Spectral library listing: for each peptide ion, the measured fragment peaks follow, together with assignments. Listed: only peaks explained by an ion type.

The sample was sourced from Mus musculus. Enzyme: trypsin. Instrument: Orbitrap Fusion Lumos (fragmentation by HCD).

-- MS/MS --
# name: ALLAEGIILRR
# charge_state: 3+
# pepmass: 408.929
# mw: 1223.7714
157.133;720 "a2"|175.119;185 "y1"
185.128;326 "b2"|364.250;204 "y6++"
371.191;36 "internal LAEG"|428.772;195 "y7++"
464.290;608 "y8++"|520.832;999 "y9++"
540.364;73 "y4-NH3"|557.384;61 "y4"
577.375;90 "y10++"|710.466;73 "y6-NH3"
727.486;52 "y6"|839.508;67 "y7-NH3"
910.540;65 "y8-NH3"
Confidence: 0.99

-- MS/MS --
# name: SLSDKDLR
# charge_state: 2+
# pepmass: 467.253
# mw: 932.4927
173.128;999 "a2"|175.119;269 "y1"
201.123;232 "b2"|288.203;811 "y2"
367.195;276 "y6++"|403.231;79 "y3"
423.736;83 "y7++"|446.188;87 "internal SDKD"
531.327;181 "y4"|646.305;194 "b6"
716.360;68 "y6-NH3"|733.383;952 "y6"
Confidence: 0.99